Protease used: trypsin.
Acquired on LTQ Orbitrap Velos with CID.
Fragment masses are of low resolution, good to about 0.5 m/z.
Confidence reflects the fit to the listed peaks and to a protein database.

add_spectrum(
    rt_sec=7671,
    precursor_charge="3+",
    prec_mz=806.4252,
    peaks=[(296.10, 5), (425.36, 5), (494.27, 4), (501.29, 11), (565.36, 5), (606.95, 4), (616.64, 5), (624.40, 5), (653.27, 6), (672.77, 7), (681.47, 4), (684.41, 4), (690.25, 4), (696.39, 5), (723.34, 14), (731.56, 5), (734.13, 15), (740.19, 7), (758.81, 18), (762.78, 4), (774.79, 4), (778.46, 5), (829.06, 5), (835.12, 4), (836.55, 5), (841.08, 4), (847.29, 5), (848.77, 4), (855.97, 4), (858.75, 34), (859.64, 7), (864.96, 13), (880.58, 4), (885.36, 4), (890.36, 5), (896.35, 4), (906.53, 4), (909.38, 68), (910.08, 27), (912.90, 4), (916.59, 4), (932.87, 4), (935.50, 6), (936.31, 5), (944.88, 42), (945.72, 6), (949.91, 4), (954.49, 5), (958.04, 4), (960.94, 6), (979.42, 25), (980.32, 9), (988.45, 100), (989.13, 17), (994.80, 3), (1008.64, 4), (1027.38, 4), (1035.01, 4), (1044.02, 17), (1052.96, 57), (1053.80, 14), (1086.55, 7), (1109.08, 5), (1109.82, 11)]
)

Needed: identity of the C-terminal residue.
K, that is, lysine.

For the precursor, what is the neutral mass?
In daltons, 2416.254, from (m/z − 1.00728) × 3.

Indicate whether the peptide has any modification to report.
No modifications to list.

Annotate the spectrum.
988.45: y19^2; 909.38: y17^2; 1052.96: y20^2; 944.88: y18^2; 858.75: y16^2; 979.42: y19-H2O^2 or y19-NH3^2; 758.81: y14^2; 1044.02: y20-NH3^2 or y20-H2O^2; 723.34: y13^2; 501.29: y5; 1109.08: y21^2; 606.95: y11^2; 1008.64: b19^2; 684.41: b7-H2O

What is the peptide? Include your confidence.
1. EAIESATEAATMIVRIDDVIAAK [confident]

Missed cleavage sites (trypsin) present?
1, located after R15.

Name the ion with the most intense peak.
The signal at m/z 988.45 is annotated y19^2: the last 19 residues (SATEAATMIVRIDDVIAAK), charge 2+.

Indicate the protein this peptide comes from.
Thermosome subunit 3 (cct3, Q9HHA2), residues 502 to 524.